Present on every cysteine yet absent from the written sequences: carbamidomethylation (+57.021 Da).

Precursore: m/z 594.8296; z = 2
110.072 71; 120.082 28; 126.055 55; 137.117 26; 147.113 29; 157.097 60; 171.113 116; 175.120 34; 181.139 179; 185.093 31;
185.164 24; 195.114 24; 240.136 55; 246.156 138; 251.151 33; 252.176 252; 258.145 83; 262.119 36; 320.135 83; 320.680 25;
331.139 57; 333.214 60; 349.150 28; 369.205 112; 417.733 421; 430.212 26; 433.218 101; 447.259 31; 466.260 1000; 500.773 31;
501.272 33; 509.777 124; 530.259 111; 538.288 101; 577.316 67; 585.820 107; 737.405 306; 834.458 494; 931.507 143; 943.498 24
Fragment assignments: y1 (175.120), y2 (246.156), y5++ (320.680), y6 (737.405), y6++ (369.205), y7 (834.458), y7++ (417.733), y8 (931.507), y8++ (466.260), y9++ (509.777), y10++ (538.288), b2 (171.113), b3 (258.145), b9 (943.498), y9-H2O++ (500.773), b3-H2O (240.136), precursor-H2O++ (585.820), int(SP-CO) (157.097), int(SP) (185.093), int(PP) (195.114), imm H (110.072), y9-H2O++ M+1 (501.272)
Rank 1: LGSPPPHKEAR [99%]
Calculated mass: 1187.6411 Da | Precursor mass error: +3.0 ppm | Source protein: Switch-associated protein 70 (SWAP70, Q9UH65) | Protein positions: 310-320 | Neutral mass: 1187.645 Da | Order not shown by the fragments: H7-E9

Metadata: Source organism: Homo sapiens. The sample: extract: whole proteome; method: triplex SILAC (light/medium/heavy), basic reversed-phase fractionation, Q Exactive; silac mix: light DMSO, medium lenalidomide 1 uM, heavy lenalidomide 10 uM; fraction: 11. Protease for the digest: trypsin. The method of fragmentation was HCD.